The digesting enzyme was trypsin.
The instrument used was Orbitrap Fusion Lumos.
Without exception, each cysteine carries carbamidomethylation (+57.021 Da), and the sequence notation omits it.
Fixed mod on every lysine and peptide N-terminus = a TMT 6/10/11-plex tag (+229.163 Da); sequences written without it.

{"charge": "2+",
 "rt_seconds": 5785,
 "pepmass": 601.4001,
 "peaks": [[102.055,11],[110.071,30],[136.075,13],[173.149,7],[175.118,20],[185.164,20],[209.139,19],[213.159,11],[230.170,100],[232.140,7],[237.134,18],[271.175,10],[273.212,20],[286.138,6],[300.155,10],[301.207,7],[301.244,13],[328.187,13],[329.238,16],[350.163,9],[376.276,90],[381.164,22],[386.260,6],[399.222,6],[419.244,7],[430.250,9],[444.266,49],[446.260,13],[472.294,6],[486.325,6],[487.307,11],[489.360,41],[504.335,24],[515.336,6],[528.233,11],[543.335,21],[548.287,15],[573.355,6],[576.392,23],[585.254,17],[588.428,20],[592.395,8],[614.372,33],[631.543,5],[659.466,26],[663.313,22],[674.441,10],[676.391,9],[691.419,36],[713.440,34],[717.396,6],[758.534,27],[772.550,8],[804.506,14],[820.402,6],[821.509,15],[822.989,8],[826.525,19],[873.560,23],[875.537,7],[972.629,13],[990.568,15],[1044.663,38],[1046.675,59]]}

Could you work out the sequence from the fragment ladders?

For the precursor at m/z 601.4001 in charge state 2+, the neutral mass is 1200.786 Da.

y-ion series, C-terminus onward, starting at 19.018 (water plus a proton):
y1 376.276: +357.258 = K(+229.16)
y2 489.360: +113.084 = L/I
y3 588.428: +99.068 = V
y4 659.466: +71.038 = A
y5 758.534: +99.068 = V
y6 873.560: +115.026 = D
Delta (MH+ - last y): 328.23 = V with the terminal +229.16

Start at 1.007 (a proton) and follow the b series from the N-terminus:
b1 329.238: +328.231 = V with the terminal +229.16
b2 444.266: +115.028 = D
b3 543.335: +99.069 = V
b4 614.372: +71.037 = A
b5 713.440: +99.068 = V
b6 826.525: +113.085 = L/I
Going from the last b ion to the whole peptide (MH+ minus water): 357.26 = K(+229.16)

Matched to VDVAVLK, 1200.785 Da calc. The masses do not tell L from I, so that choice is not read from the ladders.

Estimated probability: 99%
Marked peaks:
376.276 y1
489.360 y2
588.428 y3
659.466 y4
758.534 y5
873.560 y6
329.238 b1
444.266 b2
543.335 b3
614.372 b4
713.440 b5
826.525 b6
301.244 a1
515.336 a3
592.395 precursor-H2O++
286.138 int. DVA
230.170 tag ion